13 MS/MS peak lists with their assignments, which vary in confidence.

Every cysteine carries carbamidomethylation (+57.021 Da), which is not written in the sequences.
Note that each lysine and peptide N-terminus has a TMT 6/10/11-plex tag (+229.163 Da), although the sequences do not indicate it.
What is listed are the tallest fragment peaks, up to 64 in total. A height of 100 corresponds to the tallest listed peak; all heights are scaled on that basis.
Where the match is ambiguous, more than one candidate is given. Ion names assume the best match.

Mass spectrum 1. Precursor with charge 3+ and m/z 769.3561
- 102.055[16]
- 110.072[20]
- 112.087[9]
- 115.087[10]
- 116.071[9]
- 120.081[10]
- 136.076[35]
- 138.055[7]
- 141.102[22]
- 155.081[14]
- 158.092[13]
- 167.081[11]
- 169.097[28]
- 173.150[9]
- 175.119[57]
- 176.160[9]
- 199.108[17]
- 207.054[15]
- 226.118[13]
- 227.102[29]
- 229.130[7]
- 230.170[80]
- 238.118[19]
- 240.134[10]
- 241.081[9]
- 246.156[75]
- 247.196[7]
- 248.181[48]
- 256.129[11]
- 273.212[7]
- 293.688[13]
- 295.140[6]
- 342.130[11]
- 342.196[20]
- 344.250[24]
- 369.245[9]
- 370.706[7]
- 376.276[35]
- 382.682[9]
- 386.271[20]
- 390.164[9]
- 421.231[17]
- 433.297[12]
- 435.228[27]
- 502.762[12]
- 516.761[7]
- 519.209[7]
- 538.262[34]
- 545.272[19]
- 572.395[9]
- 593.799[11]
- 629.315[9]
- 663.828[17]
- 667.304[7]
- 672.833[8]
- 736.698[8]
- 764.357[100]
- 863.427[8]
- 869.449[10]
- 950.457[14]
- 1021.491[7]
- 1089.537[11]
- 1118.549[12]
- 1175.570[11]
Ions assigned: none
Sequence: no reliable match

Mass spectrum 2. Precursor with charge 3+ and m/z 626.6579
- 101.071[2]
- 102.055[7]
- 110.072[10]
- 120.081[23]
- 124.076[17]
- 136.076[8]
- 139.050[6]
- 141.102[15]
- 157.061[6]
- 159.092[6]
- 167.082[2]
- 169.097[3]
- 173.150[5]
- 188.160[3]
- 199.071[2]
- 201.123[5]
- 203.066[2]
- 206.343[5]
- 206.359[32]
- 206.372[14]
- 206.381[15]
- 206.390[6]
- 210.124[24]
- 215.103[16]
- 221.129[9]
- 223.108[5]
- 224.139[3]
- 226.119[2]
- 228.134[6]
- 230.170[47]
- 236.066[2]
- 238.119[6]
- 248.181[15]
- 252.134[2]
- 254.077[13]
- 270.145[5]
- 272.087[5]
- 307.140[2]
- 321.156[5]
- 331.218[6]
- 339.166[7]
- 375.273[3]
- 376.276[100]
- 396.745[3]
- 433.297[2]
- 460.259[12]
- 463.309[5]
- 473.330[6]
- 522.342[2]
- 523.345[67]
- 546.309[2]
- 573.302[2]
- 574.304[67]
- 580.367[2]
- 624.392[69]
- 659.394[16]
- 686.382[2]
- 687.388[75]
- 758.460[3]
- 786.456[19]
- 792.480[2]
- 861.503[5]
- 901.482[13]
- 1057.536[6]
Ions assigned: 376.276 (y1 +K), 523.345 (y2 +F), 624.392 (y3 +T), 331.218 (b1 +T), 460.259 (b2 +E), 574.304 (b3 +N), 687.388 (b4 +L), 786.456 (b5 +V), 901.482 (b6 +D), 792.480 (y5-H3PO4), 396.745 (y5-H3PO4^2), 1057.536 (b8-H3PO4), 546.309 (a3), 659.394 (a4), 758.460 (a5), 201.123 (internal VT), 203.066 (internal DS), 215.103 (internal VD), 228.134 (internal NL), 102.055 (immonium E), 120.081 (immonium F), 230.170 (whole tag)
Sequence: TENLVDSS(ph)VTFK [moderate, 75%]; alternatively TENLVDS(ph)SVTFK [very low, 25%]
Too few site-determining ions to place the modification firmly.
Taxon: Homo sapiens

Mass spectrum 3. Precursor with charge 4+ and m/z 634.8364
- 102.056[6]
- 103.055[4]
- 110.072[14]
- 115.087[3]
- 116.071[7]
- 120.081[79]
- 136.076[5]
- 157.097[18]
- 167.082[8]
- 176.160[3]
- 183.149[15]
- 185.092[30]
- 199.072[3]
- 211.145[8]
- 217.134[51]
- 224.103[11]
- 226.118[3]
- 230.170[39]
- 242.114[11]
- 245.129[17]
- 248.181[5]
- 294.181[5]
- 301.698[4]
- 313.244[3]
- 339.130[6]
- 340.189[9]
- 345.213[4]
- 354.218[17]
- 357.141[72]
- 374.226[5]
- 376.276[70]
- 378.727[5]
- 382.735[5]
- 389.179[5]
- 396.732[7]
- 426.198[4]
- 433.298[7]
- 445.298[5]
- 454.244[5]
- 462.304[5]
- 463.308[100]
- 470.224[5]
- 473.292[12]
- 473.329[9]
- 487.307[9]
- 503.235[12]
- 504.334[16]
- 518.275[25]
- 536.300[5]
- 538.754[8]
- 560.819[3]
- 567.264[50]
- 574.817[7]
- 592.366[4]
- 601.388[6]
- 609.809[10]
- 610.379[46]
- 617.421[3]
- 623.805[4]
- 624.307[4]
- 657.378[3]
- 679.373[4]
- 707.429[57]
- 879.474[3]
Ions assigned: none
Sequence: no reliable match

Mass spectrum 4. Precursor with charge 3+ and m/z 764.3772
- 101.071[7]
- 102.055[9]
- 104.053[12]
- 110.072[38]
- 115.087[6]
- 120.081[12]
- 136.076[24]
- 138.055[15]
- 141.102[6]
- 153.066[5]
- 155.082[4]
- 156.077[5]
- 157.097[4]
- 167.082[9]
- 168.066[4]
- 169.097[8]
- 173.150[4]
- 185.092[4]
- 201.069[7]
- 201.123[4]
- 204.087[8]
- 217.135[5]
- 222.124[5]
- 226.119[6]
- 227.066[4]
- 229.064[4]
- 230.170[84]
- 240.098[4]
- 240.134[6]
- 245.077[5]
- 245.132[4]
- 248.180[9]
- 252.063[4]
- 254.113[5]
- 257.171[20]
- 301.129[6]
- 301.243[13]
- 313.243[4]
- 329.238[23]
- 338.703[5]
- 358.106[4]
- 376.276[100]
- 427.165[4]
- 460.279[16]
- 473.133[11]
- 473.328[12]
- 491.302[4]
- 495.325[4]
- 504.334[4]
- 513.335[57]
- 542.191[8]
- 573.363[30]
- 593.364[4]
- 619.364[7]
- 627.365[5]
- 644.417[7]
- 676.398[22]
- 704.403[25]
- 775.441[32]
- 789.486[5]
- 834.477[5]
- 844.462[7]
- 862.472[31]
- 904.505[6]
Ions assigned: none
Sequence: unassigned

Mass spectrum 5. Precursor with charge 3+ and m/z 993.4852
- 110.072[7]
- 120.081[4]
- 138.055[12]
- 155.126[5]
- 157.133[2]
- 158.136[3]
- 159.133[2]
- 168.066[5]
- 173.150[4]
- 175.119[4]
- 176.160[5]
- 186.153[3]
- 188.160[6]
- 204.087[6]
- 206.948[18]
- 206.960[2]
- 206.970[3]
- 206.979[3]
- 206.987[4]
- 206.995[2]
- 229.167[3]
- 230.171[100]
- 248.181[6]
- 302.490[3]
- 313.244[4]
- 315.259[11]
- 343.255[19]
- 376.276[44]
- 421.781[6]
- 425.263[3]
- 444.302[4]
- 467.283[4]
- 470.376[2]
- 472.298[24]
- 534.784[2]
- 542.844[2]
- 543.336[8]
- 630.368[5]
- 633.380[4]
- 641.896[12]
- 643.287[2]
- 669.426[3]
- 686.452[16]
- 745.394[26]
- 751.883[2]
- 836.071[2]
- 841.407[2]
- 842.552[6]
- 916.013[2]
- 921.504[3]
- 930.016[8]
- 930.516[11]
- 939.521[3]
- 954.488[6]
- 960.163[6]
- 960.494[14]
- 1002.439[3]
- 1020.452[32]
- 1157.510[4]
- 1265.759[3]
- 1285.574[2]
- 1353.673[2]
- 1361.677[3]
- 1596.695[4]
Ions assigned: none
Sequence: no confident match

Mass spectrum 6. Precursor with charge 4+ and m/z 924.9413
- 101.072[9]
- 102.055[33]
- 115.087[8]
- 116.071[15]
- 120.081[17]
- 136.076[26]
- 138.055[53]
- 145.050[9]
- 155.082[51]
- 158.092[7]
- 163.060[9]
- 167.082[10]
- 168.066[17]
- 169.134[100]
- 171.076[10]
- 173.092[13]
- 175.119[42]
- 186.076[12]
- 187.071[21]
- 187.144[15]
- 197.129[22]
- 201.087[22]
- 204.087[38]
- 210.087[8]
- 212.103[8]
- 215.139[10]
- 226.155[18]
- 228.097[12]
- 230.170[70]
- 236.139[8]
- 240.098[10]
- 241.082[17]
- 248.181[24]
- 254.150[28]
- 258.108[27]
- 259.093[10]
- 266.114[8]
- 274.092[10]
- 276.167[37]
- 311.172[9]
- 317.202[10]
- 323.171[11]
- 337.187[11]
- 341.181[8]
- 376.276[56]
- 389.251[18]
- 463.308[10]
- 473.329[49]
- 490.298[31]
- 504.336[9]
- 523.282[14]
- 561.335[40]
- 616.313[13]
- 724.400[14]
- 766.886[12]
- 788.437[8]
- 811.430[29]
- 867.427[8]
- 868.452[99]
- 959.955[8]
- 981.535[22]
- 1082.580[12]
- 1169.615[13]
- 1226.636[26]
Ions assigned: none
Sequence: not identified

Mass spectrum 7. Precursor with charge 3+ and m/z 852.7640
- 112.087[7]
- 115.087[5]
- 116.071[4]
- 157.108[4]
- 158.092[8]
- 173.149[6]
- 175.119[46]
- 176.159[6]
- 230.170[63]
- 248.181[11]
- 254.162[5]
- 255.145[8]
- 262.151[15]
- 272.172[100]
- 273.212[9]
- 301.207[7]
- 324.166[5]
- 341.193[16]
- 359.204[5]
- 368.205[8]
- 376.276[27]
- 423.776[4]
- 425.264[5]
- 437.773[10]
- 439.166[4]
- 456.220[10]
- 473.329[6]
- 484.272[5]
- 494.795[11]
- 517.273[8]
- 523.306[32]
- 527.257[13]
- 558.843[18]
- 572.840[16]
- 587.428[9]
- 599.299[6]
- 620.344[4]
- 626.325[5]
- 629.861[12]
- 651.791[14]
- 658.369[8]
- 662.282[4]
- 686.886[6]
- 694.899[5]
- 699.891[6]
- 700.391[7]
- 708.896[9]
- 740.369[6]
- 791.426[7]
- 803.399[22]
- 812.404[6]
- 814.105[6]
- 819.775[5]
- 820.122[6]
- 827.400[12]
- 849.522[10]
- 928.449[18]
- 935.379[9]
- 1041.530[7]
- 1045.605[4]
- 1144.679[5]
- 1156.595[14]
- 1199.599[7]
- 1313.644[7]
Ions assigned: none
Sequence: none found

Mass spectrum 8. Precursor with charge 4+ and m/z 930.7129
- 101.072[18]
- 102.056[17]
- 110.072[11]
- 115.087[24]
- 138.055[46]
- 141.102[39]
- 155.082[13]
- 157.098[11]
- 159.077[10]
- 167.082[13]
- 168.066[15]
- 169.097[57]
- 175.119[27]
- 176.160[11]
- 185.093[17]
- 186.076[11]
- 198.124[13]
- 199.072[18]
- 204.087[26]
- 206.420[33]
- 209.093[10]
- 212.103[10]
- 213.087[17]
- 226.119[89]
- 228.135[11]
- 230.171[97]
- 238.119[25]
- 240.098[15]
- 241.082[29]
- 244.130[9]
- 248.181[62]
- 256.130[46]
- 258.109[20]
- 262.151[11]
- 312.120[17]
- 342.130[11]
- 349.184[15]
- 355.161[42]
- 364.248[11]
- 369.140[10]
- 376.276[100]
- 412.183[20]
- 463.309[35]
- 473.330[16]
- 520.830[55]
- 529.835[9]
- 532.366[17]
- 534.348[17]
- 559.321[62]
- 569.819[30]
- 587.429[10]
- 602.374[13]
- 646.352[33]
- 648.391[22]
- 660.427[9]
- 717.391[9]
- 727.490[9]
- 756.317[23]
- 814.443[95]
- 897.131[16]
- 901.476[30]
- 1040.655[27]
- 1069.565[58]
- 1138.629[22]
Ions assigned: none
Sequence: not identified

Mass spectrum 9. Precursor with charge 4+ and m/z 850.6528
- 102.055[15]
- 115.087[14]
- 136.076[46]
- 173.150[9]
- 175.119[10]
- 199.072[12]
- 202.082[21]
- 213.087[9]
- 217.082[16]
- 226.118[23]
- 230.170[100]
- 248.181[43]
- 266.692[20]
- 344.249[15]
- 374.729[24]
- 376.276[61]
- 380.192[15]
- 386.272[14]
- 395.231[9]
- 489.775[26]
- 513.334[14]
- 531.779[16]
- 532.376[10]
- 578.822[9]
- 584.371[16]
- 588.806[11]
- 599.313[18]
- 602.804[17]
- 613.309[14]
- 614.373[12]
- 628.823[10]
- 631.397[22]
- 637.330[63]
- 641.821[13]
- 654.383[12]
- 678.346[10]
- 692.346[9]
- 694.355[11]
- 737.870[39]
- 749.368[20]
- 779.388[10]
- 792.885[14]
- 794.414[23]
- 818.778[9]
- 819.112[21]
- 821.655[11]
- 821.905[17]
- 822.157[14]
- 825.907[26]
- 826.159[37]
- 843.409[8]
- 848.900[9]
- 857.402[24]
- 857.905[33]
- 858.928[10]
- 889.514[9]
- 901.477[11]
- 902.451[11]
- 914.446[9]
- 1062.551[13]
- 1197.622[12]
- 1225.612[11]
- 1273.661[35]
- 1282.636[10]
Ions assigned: none
Sequence: not identified

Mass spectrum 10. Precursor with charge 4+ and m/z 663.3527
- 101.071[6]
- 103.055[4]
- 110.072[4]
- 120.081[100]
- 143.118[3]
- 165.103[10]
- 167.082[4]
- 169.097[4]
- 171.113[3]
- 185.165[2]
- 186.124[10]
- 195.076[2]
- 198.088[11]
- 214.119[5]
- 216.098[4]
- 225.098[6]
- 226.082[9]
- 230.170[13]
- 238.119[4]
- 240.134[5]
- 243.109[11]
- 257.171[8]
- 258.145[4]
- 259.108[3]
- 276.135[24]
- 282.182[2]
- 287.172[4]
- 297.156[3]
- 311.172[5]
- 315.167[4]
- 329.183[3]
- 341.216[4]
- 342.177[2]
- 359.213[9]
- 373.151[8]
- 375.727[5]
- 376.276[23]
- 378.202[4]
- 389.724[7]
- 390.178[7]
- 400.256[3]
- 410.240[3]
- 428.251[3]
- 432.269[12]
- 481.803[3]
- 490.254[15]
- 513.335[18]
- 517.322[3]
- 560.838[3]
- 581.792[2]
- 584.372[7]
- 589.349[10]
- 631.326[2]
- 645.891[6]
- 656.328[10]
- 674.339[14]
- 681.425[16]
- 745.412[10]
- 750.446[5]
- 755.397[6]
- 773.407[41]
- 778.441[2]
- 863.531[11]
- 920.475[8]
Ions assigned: none
Sequence: unknown

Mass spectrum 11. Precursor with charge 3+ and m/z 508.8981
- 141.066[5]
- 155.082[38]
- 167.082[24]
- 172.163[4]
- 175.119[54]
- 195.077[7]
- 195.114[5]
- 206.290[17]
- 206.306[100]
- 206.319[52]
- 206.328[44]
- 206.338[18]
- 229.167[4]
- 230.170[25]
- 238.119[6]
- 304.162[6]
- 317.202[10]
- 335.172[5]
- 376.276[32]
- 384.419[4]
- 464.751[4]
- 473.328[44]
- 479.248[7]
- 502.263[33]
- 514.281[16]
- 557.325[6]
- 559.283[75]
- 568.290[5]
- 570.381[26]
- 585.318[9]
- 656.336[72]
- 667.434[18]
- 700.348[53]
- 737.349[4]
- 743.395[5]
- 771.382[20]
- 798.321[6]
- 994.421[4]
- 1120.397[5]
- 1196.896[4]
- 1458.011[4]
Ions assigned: 175.119 (y1 +R), 304.162 (y2 +E), 502.263 (y4 +PT), 559.283 (y5 +G), 656.336 (y6 +P), 317.202 (b1 +S), 798.321 (b5), 514.281 (b3-H3PO4), 585.318 (b4-H3PO4), 700.348 (b5-H3PO4), 771.382 (b6-H3PO4), 155.082 (internal PG), 230.170 (whole tag)
Sequence: SQS(ph)ADAPGPTER [high, 85%]
Share of listed intensity explained: 47%
Bonds covered: 7 of 11
Taxon: Homo sapiens
Order not shown by the fragments: Q2-D5, P9-T10

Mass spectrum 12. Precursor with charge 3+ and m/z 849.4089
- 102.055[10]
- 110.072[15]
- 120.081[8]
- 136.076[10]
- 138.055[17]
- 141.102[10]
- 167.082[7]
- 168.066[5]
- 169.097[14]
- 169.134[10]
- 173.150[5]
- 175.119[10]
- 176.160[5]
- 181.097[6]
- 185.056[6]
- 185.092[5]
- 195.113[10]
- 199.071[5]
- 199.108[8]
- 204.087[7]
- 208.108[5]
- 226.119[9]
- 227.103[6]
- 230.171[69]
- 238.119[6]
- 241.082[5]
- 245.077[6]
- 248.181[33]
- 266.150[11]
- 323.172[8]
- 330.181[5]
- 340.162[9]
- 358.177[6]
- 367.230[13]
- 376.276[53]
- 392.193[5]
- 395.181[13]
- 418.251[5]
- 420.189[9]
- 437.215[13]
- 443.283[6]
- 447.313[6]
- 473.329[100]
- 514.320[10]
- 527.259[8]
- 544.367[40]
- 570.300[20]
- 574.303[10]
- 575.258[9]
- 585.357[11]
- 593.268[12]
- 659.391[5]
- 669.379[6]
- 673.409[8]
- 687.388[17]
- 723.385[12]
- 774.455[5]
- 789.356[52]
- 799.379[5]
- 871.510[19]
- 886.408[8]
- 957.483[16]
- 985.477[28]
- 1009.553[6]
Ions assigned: 376.276 (y1 +K), 473.329 (y2 +P), 544.367 (y3 +A), 673.409 (y4 +E), 774.455 (y5 +T), 871.510 (y6 +P), 367.230 (b1 +H), 527.259 (b2 +C), 789.356 (b4 +FD), 395.181 (b4^2), 886.408 (b5 +P), 985.477 (b6 +V), 957.483 (a6), 141.102 (internal PA-CO), 169.097 (internal PA), 181.097 (internal PT-H2O), 195.113 (internal PP), 199.108 (internal PT), 226.119 (internal PAG), 266.150 (internal PPA), 323.172 (internal PPAG), 340.162 (internal PAGN), 437.215 (internal PPAGN), 102.055 (immonium E), 110.072 (immonium H), 120.081 (immonium F), 230.171 (whole tag)
Sequence: HCFDPVPPAGNSS(ph)PTEAPK [moderate, 80%]; alternatively HCFDPVPPAGNS(ph)SPTEAPK [very low, 20%]
Too few site-determining ions to place the modification firmly.
Taxon: Homo sapiens

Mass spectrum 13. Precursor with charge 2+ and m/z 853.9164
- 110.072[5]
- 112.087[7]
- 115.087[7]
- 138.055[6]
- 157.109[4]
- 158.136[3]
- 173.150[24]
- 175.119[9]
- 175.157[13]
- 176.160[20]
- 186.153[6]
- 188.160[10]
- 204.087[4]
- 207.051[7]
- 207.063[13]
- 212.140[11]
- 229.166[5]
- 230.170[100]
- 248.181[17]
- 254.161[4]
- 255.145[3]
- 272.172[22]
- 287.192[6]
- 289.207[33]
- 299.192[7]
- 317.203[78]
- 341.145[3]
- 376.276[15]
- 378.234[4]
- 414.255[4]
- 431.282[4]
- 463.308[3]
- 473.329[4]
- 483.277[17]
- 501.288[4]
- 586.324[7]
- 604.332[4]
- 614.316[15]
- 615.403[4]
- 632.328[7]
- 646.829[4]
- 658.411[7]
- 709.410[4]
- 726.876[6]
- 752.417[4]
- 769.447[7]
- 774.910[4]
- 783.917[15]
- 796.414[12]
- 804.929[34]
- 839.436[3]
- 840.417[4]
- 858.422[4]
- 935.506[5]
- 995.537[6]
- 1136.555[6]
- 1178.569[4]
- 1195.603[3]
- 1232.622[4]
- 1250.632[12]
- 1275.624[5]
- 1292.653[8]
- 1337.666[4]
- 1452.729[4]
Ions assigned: 175.119 (y1 +R), 272.172 (y2 +P), 769.447 (y6), 995.537 (y8 +PE), 317.203 (b1 +S), 414.255 (b2 +P), 157.109 (y1-H2O), 254.161 (y2-H2O), 255.145 (y2-NH3), 752.417 (y6-NH3), 1195.603 (y10-H3PO4), 1292.653 (y11-H3PO4), 646.829 (y11-H3PO4^2), 483.277 (b3-H3PO4), 614.316 (b4-H3PO4), 840.417 (b6-H3PO4), 289.207 (a1), 804.929 (precursor-H3PO4^2), 341.145 (internal PEN), 112.087 (immonium R-NH3), 230.170 (whole tag)
Sequence: SPS(ph)MPENLNRPR [very high, 99%]
Share of listed intensity explained: 54%
Bonds covered: 6 of 11
Taxon: Homo sapiens
Order not shown by the fragments: S3-M4, P5-E6, N7-R10

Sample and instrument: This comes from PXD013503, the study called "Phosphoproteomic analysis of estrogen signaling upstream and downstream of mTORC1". The sample was obtained from Homo sapiens. The measurements were made on Q Exactive.